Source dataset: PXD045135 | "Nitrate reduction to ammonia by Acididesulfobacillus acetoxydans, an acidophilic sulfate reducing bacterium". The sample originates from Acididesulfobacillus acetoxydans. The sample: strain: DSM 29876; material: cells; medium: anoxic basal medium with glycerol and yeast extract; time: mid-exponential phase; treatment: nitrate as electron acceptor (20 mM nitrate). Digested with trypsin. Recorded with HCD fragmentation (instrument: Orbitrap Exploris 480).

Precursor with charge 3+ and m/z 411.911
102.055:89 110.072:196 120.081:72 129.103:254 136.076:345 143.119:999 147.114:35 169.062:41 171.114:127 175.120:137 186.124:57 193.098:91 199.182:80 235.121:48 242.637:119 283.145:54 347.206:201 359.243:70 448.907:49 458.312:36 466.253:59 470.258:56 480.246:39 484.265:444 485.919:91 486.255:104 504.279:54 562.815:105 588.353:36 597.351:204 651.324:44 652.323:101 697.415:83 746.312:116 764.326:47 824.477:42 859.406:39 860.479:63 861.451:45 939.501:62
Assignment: ILFYTGRVHK - strong
Modifications: none; Chemical formula: C59H92N16O13; Share of listed intensity explained: 24%; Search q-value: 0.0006; From protein: Elongation factor G (fusA, A0A8S0W1Y7); Protein positions: 30-39; Species: Acididesulfobacillus acetoxydans; Observed mass: 1232.711 Da; Order not fixed by the main ion series: T5-H9
Assignments: 110.072 -> imm. H, 120.081 -> imm. F, 129.103 -> y1-H2O+, 136.076 -> imm. Y, 147.114 -> y1+, 199.182 -> a2+, 504.279 -> y8++, 697.415 -> y6+, 860.479 -> y7+
Further peaks fit a co-eluting peptide: GIEGYGKDNILHTAR [z=4] - 171.114 -> b2+, 175.120 -> y1+, 347.206 -> y3+, 484.265 -> y4+, 597.351 -> y5+, 824.477 -> y7+, 939.501 -> y8+